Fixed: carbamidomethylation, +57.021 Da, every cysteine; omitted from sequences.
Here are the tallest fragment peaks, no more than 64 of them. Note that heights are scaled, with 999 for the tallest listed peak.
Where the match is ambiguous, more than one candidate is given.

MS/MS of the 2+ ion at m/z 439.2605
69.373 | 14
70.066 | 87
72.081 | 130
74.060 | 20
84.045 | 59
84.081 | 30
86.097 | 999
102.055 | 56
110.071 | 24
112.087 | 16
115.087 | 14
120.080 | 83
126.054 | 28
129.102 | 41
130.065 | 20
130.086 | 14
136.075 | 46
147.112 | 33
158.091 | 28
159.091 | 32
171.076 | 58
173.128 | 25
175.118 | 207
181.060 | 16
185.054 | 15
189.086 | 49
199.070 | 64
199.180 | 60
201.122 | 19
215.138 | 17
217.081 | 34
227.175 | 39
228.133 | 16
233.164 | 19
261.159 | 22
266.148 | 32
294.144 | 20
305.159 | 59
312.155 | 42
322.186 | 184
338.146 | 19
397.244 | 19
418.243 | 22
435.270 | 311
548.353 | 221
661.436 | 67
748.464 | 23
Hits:
1. ESLLLFR (high, 99%)
Mods: none | Calculated monoisotopic mass: 876.5069 Da | Cleavages seen: 6 of 6 | Taxon: Phaeodactylum tricornutum | Stretches of unproven order: none
Marked peaks: 84.05 [immonium E-H2O], 86.10 [immonium L/I], 102.06 [a1], 112.09 [immonium R-NH3], 120.08 [immonium F], 158.09 [y1-NH3], 173.13 [internal-SL-CO], 175.12 [y1], 189.09 [a2], 199.07 [b2-H2O], 199.18 [internal-LL-CO], 201.12 [internal-SL], 217.08 [b2], 227.18 [internal-LL], 233.16 [internal-LF-CO], 261.16 [internal-LF], 305.16 [y2-NH3], 312.16 [b3-H2O], 322.19 [y2], 418.24 [y3-NH3], 435.27 [y3], 548.35 [y4], 661.44 [y5], 748.46 [y6]

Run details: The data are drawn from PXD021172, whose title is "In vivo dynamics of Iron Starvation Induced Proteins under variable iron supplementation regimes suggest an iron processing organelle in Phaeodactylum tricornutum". Organism: Phaeodactylum tricornutum. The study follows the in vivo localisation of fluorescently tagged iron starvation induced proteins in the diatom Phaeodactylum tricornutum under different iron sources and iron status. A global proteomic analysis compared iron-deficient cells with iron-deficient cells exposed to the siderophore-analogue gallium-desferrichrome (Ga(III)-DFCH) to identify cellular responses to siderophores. Sample details: material: cells. The proteins were cleaved with trypsin. The measurements were made on Q Exactive Plus.